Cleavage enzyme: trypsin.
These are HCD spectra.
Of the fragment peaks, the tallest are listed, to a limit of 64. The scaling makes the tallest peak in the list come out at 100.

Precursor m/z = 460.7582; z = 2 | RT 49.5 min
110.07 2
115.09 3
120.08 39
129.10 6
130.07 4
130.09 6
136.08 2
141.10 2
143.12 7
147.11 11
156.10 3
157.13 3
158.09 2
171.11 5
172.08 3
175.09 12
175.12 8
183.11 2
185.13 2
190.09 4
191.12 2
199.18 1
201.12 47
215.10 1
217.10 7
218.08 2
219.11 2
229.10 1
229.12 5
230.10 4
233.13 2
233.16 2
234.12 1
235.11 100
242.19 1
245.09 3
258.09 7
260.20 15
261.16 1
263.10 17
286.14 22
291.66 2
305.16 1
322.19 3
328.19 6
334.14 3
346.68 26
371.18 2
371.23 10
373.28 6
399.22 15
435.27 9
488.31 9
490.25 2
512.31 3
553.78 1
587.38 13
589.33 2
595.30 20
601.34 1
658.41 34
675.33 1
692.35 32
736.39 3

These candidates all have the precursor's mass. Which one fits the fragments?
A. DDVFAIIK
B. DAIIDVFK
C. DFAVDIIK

C, peptide DFAVDIIK.

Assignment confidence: 99%
Peak annotations: a2 at 235.11, int(DI-CO) at 201.12, imm F at 120.08, y6 at 658.41, int(AVD) at 286.14, b2 at 263.10, y2 at 260.20, int(AVDI) at 399.22, y5 at 587.38, y1 at 147.11, y4 at 488.31, int(AV-CO) at 143.12, y1-H2O at 129.10, int(VDI) at 328.19, y3 at 373.28, y1-NH3 at 130.09, int(DI) at 229.12, int(AV) at 171.11, b3 at 334.14, b2-H2O at 245.09, int(FA-CO) at 191.12, int(FA) at 219.11, y2-H2O at 242.19, int(VD) at 215.10